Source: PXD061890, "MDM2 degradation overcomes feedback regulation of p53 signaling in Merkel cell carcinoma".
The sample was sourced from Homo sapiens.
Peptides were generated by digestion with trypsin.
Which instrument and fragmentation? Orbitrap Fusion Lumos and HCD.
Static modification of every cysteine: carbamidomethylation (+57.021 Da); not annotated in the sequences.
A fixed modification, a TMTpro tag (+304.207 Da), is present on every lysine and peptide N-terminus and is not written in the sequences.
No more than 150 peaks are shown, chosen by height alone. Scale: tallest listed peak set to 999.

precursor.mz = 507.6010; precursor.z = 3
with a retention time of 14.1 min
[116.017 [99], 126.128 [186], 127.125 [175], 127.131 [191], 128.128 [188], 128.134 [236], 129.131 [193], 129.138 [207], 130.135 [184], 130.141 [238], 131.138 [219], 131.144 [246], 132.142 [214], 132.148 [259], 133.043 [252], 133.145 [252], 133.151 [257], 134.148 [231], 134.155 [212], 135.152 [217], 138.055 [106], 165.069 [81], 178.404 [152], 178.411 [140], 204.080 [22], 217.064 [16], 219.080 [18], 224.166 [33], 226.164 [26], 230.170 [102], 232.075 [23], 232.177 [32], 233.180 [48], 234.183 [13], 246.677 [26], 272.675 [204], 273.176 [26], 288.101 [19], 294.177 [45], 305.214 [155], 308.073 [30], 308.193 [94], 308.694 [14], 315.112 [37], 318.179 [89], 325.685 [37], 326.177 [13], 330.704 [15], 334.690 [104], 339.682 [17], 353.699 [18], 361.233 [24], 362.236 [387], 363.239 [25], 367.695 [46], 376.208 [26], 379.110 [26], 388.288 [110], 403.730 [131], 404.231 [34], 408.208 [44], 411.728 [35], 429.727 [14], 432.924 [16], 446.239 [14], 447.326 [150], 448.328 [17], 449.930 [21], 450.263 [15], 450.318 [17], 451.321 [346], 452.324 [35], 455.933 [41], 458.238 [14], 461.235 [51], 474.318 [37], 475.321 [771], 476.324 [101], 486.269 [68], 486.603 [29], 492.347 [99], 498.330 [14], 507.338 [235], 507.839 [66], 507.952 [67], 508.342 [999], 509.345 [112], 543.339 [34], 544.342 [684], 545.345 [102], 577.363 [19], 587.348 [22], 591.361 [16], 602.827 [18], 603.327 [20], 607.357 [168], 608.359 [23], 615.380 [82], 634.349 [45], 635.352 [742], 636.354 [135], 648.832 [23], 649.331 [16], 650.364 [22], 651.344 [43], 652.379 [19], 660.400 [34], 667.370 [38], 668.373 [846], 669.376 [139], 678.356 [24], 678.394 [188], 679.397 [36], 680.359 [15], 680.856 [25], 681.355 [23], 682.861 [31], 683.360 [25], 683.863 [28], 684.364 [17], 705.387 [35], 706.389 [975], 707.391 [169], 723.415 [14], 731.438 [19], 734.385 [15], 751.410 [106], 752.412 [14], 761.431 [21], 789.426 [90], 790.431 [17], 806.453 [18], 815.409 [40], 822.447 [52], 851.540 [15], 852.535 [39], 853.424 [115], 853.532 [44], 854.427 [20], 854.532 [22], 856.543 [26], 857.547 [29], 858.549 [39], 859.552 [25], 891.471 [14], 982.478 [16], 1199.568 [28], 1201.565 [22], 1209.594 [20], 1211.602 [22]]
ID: GICAM[+15.9949]CGK
Conf.: 99%
Close rivals: none
Modifications: oxidation on M5
Chemical formula: C50[13C]14H111N13[15N]4O18S3
Calculated mass: 1519.7806 Da
Mass error: +0.4 ppm
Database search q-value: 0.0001
From protein: Cysteine-rich PDZ-binding protein (CRIPT, Q9P021)
Protein positions: 81-88
Organism: Homo sapiens
Order not shown by the fragments: C6-G7
Fragment matches: b4 706.389, y3 668.373, b2 475.321, b3 635.352, b1 362.236, y1 451.321, tag reporter 132.148, tag reporter 133.151, tag reporter 133.145, immonium C(cam) 133.043, tag reporter 131.144, tag reporter 130.141, tag reporter 128.134, tag reporter 134.148, tag reporter 131.138, tag reporter 135.152, tag reporter 132.142, tag reporter 134.155, tag reporter 129.138, tag reporter 129.131, tag reporter 127.131, a4 678.394, tag reporter 128.128, tag reporter 126.128, tag reporter 130.135, tag reporter 127.125, b4 isotope 707.391, a3 607.357, whole tag 305.214, a2 447.326, y3 isotope 669.376, b3 isotope 636.354, b5 853.424, y4-CH4SO 751.410, y3(2+) 334.690, b2 isotope 476.324, b5-CH4SO 789.426, p-CH4SO(3+) 486.269, y5-CH4SO 822.447, y4(2+) 408.208, y3-NH3 651.344, y4 815.409, a4 isotope 679.397, y1 isotope 452.324, int. M[+15.9949]C 308.073, p-CH4SO(3+) isotope 486.603, int. CAM[+15.9949] 379.110, y1(2+) 226.164, y4-CH4SO(2+) 376.208, b1 isotope 363.239, a3 isotope 608.359, int. CA 232.075, y3-H2O 650.364, int. CA-CO 204.080, b5 isotope 854.427, int. AM[+15.9949] 219.080, a2 isotope 448.328, b5-CH4SO isotope 790.431, y6-CH4SO 982.478, y4-CH4SO isotope 752.412, y3-NH3(2+) 326.177